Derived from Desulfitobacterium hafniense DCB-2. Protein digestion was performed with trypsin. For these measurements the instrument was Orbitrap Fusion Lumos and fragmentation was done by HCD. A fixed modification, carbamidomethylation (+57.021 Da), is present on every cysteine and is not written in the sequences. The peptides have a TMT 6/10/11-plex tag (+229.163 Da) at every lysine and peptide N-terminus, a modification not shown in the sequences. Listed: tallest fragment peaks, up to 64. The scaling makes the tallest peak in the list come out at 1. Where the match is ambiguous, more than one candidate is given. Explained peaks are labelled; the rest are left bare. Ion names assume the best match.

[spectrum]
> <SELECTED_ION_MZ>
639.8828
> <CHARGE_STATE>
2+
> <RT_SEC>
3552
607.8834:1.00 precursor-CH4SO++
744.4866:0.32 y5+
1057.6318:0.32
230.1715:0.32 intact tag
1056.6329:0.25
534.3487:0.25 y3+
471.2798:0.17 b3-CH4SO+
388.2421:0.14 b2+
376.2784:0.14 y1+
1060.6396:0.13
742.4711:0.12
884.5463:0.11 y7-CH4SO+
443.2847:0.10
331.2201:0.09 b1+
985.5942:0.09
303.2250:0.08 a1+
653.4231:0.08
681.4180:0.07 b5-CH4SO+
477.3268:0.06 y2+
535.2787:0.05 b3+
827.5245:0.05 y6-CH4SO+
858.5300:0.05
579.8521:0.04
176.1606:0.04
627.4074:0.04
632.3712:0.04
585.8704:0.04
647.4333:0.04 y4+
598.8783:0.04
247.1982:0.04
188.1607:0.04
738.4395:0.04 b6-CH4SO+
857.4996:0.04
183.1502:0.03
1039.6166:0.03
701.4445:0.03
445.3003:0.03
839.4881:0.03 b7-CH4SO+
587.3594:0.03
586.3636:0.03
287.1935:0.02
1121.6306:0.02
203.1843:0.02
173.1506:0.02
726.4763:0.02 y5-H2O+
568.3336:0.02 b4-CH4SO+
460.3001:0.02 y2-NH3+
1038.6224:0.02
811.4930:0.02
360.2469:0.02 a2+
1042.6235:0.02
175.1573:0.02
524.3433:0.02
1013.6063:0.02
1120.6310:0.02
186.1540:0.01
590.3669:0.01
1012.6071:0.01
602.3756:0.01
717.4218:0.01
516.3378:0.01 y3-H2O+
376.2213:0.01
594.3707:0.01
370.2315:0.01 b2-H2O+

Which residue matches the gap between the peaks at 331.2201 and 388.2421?
The two peaks differ by 57.0220; this matches glycine (G), residue mass 57.0215.

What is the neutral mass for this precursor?
1277.751 Da; that is (m/z − 1.00728) times 2.

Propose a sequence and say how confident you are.
TGM(+15.99)PIGTK (0.99)